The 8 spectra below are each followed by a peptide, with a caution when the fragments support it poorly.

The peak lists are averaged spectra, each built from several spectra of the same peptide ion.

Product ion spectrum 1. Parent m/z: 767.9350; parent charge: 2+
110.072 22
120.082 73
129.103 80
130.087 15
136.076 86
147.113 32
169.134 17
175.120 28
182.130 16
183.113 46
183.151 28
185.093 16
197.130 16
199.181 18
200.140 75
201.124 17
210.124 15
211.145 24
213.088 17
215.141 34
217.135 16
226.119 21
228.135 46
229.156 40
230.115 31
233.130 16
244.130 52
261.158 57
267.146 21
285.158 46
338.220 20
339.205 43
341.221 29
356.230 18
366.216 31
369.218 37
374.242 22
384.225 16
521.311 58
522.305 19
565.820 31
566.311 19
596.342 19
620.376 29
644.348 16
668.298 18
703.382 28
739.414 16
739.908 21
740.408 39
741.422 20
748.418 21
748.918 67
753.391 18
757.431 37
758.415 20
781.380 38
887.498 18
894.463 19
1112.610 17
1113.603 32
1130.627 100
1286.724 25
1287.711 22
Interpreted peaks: F immonium = 120.082 | y1-H2O = 129.103 | y1-NH3 = 130.087 | Y immonium = 136.076 | y1 = 147.113 | a2 = 200.140 | b2-H2O = 210.124 | b2 = 228.135 | y2-NH3 = 244.130 | y2 = 261.158 | b3-H2O = 267.146 | b3 = 285.158 | y3-H2O = 356.230 | b4-H2O = 366.216 | y3 = 374.242 | b4 = 384.225 | b6 = 644.348 | b7-H2O = 739.414 | b7-NH3 = 740.408 | b7-NH3 M+1 = 741.422 | b7 = 757.431
Call: QVGVPYIIVF[+44.9851]LNK
Probability: 0.99
Chemical formula: C73H115N17O19
Backbone bonds with an ion: 8 of 12

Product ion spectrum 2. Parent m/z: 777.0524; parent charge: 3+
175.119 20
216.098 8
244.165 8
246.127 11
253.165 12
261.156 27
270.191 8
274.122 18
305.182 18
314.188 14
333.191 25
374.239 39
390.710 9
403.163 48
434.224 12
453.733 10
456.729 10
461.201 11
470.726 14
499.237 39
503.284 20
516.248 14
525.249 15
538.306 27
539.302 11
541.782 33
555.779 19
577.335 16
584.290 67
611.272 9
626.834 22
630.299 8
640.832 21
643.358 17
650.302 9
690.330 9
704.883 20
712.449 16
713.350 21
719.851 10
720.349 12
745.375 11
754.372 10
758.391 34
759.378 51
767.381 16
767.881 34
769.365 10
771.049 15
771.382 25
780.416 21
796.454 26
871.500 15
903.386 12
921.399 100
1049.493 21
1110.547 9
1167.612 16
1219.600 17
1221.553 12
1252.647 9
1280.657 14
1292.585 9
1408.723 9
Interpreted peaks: b2-NH3 = 253.165 | b2 = 270.191 | y3 = 305.182 | b6²⁺ = 390.710 | y4 = 434.224 | y8²⁺ = 461.201 | b7²⁺ = 470.726 | b8²⁺ = 499.237 | y9-H2O²⁺ = 516.248 | y9²⁺ = 525.249 | b9²⁺ = 555.779 | b10²⁺ = 584.290 | b11²⁺ = 640.832 | b5 = 643.358 | y6 = 650.302 | b12²⁺ = 704.883 | precursor-H2O³⁺ = 771.049 | precursor-NH3³⁺ = 771.382 | b6 = 780.416 | y8-H2O = 903.386 | y8 = 921.399 | y9 = 1049.493 | b9 = 1110.547 | y11 = 1219.600 | a11 = 1252.647 | b11 = 1280.657
Call: IRFPEHC[+57.0215]GIGIKPC[+71.0371]SEEGTK
Probability: 0.99
Chemical formula: C100H161N29O31S2
Backbone bonds with an ion: 12 of 19

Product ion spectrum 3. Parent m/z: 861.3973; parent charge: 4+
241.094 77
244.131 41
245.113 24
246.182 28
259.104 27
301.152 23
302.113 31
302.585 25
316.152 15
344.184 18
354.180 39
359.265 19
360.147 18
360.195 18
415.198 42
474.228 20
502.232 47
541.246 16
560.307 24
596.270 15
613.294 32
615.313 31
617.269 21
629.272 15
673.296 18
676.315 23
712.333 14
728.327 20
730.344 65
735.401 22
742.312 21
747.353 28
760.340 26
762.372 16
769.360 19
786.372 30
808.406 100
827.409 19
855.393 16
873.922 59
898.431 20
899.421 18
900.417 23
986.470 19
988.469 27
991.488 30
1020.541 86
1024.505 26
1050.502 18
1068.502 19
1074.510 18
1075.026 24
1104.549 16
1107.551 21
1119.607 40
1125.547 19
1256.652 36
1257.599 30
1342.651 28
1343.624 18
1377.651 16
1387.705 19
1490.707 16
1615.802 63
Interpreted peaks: y2 = 246.182 | int SNV = 301.152 | y3 = 359.265 | int MPM = 360.147 | int LWD = 415.198 | int SLWD = 502.232 | y10²⁺ = 560.307 | int PMMHV = 596.270 | y6 = 735.401 | y14²⁺ = 808.406 | b7-CH4SO = 855.393 | y15²⁺ = 873.922 | y9 = 1020.541 | y19²⁺ = 1074.510 | y19²⁺ M+1 = 1075.026 | y10 = 1119.607 | y11 = 1256.652 | y12 = 1387.705 | y14 = 1615.802
Call: [+100.0160]-GSLWDLM[+15.9949]SSTTTSNVMPMMHVGLDNFDLVK
Probability: 0.80
Other contenders: [+100.0160]-GSLW[+15.9949]DLMSSTTTSNVMPMMHVGLDNFDLVK, 0.05
The site of the modification is ambiguous.

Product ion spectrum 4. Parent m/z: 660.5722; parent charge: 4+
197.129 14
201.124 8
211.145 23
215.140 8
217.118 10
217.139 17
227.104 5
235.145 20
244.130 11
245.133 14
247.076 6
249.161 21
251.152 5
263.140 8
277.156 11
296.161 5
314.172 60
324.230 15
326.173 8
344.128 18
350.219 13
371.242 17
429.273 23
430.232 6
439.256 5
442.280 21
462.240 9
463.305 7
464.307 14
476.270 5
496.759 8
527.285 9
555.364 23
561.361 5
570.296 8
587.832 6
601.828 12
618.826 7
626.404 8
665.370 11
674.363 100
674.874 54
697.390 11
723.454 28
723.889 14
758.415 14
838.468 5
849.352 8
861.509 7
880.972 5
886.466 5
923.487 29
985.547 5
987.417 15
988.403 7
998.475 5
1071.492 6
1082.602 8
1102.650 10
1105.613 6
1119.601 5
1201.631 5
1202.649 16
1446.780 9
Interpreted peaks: a2 = 249.161 | b2 = 277.156 | y3 = 371.242 | y4 = 442.280 | y5 = 555.364 | y6 = 626.404 | y7 = 723.454 | y9 = 985.547 | y10 = 1082.602
Call: IYIQNVDHC[+31.9898]NTHSPFDPAIAPVR
Probability: 0.90
Chemical formula: C116H175N33O36S
Backbone bonds with an ion: 8 of 22

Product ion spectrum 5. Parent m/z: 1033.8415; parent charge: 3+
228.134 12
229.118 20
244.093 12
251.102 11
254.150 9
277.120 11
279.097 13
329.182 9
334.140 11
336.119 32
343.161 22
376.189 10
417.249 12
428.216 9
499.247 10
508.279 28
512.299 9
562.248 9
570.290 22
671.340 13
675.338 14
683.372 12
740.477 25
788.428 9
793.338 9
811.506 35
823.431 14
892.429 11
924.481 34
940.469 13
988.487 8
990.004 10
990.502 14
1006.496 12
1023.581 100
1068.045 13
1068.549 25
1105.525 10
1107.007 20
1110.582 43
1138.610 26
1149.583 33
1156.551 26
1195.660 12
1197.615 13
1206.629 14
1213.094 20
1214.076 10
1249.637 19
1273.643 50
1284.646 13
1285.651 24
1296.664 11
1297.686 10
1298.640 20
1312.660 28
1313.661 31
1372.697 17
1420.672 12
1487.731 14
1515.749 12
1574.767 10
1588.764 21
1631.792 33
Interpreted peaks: b2 = 228.134 | b3 = 343.161 | y4 = 508.279 | y5 = 671.340 | y12-H2O = 1487.731
Call: INDWASIYGVVGVGYGKFQTT[+43.0058]EYPTYK
Probability: 0.60

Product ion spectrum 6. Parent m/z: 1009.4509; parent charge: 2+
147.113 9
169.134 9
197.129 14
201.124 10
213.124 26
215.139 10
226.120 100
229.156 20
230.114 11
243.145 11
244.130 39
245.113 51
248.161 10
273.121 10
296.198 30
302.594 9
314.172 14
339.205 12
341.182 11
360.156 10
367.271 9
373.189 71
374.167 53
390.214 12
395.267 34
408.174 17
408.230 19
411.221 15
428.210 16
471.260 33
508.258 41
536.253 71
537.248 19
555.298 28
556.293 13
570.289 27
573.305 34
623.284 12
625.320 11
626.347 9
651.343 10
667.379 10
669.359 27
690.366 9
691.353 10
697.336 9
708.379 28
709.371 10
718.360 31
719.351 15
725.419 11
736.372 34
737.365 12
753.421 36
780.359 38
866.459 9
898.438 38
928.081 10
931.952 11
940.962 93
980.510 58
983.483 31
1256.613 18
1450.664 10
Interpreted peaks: y1 = 147.113 | b2 = 201.124 | y2 = 248.161 | y3 = 411.221 | b6 = 625.320 | b10 = 983.483
Call: ISVMGHGMGIPS[+79.9663]C[+57.0215]SIYTK
Probability: 0.45
Other contenders: ISVMGHGMGIPSC[+57.0215]S[+79.9663]IYTK, 0.40
The site of the modification is ambiguous.

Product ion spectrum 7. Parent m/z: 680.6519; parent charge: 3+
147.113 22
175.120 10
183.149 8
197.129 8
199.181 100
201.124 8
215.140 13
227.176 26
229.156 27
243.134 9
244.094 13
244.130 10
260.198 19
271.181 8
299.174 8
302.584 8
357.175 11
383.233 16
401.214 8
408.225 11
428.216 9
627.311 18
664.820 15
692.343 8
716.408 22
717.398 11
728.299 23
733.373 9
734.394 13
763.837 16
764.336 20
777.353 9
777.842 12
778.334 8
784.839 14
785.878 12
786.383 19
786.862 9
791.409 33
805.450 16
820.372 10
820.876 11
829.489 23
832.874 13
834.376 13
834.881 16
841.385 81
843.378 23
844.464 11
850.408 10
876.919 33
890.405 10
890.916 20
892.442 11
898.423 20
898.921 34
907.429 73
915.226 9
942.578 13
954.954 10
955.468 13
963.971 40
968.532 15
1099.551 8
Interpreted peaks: y1 = 175.120 | y6 = 791.409 | y7 = 892.442 | y16²⁺ = 954.954 | y16²⁺ M+1 = 955.468
Call: MDLDDIINSMTPEVYQR
Probability: 0.90
Chemical formula: C86H138N22O31S2
Backbone bonds with an ion: 4 of 16

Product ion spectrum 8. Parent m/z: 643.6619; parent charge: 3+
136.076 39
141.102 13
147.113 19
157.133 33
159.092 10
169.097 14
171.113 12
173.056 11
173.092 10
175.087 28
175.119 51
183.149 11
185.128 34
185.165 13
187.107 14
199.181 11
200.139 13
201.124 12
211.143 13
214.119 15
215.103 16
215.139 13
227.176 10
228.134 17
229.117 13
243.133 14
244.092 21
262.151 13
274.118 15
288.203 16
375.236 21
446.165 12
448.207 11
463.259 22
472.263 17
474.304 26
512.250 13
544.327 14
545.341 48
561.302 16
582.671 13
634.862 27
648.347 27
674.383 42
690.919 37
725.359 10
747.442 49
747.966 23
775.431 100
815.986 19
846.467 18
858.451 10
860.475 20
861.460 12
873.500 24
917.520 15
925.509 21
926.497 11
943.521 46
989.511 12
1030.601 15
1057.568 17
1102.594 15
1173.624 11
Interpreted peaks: W immonium = 159.092 | b2 = 173.056 | y1 = 175.119 | b3 = 244.092 | y2 = 262.151 | y3 = 375.236 | b4 = 446.165 | y9-H2O²⁺ = 463.259 | y9²⁺ = 472.263 | y4 = 474.304 | y5 = 545.341 | y6 = 674.383 | y7 = 775.431 | y8 = 846.467 | y9-H2O = 925.509 | y9-NH3 = 926.497 | y9 = 943.521 | y10 = 1057.568
Call: GDAW[+15.9949]IDVVNPATEAVISR
Probability: 0.99
Chemical formula: C84H133N23O29
Backbone bonds with an ion: 13 of 17

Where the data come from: Organism(s): Escherichia coli. The fragmentation method was HCD.